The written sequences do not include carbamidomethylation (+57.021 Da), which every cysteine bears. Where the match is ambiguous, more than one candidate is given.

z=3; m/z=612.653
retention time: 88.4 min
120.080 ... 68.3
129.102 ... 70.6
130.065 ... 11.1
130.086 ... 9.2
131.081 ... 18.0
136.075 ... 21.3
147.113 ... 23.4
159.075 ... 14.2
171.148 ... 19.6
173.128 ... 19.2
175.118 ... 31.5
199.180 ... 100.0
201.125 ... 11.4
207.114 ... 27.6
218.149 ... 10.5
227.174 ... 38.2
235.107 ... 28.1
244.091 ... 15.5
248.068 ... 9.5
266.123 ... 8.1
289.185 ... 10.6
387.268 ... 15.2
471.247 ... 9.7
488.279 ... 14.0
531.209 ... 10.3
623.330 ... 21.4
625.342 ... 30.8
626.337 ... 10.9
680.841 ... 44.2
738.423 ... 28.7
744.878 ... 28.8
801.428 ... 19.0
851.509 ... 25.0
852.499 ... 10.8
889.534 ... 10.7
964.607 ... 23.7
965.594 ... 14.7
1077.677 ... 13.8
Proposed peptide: FSLKDTEEEVRDVIR, strong, 90%
PTMs: none
Elemental formula: C79H130N22O28
Share of listed intensity explained: 32%
Bond coverage: 6 of 14
Protein: Ryanodine receptor 2 (Ryr2, B0LPN4)
Organism: Rattus norvegicus
Neutral mass: 1834.937 Da
Stretches of unproven order: F1-S2, T6-D12, V13-I14
Annotated peaks: immonium F at 120.080; y1 at 175.118; a2 at 207.114; b2 at 235.107; y3 at 387.268; y10++ at 623.330; y11++ at 680.841; y12++ at 744.878; y13++ at 801.428

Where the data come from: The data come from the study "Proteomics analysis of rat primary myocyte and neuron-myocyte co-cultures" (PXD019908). Taxon: Rattus norvegicus. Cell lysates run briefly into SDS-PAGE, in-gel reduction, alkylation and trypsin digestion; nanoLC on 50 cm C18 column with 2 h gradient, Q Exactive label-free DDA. The digest was prepared with trypsin. Data were collected on Q Exactive.